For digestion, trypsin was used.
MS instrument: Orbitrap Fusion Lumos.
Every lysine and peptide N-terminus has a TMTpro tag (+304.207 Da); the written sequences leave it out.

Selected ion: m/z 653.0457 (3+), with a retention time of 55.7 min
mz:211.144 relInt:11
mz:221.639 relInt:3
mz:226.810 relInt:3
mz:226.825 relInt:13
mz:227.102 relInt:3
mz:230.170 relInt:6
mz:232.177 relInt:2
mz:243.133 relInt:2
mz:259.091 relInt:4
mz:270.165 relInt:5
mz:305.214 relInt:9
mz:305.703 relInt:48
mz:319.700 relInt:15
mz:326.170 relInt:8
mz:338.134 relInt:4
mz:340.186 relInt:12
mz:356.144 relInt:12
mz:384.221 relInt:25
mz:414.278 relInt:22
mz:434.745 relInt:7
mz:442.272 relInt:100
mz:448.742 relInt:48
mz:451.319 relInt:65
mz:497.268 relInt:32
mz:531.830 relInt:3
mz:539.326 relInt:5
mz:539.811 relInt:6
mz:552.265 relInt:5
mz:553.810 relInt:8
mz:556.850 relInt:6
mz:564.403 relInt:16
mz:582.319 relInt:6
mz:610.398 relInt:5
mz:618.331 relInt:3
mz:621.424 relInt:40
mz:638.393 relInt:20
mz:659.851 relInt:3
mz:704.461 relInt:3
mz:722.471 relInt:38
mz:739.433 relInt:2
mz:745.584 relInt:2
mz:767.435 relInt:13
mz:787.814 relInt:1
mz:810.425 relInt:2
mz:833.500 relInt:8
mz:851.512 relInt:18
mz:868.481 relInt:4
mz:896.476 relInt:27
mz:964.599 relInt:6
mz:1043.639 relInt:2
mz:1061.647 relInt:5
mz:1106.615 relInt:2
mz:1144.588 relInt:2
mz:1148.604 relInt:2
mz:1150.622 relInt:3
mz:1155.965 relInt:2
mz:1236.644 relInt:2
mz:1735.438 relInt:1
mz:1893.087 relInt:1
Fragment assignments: 451.319: y1, 564.403: y2, 621.424: y3, 722.471: y4, 851.512: y5, 964.599: y6, 1061.647: y7, 442.272: b1, 221.639: b1++, 539.326: b2, 270.165: b2++, 638.393: b3, 319.700: b3++, 767.435: b4, 384.221: b4++, 896.476: b5, 448.742: b5++, 497.268: b6++, 1106.615: b7, 553.810: b7++, 618.331: b8++, 704.461: y4-H2O, 833.500: y5-H2O, 1043.639: y7-H2O, 659.851: b9-H2O++, 414.278: a1, 610.398: a3, 868.481: a5, 211.144: internal-PL, 227.102: internal-EP, 243.133: internal-LQ[Deamidated], 259.091: internal-EE, 326.170: internal-PVE, 338.134: internal-EEP-H2O, 340.186: internal-EPL, 356.144: internal-EEP, 552.265: internal-PVEEP, 305.214: whole tag
Proposed peptide: HPVEEPLQ[Deamidated]TGIK
Probability: 0.99
Molecular formula: C76[13C]14H147N17[15N]4O26
Precursor mass error: -1.3 ppm
Share of listed intensity explained: 84%
Bonds covered: 11 of 11
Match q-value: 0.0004
Protein: ATP synthase subunit alpha (atpA, Q6MGM5)
Measured neutral mass: 1956.115 Da
Order not shown by the fragments: none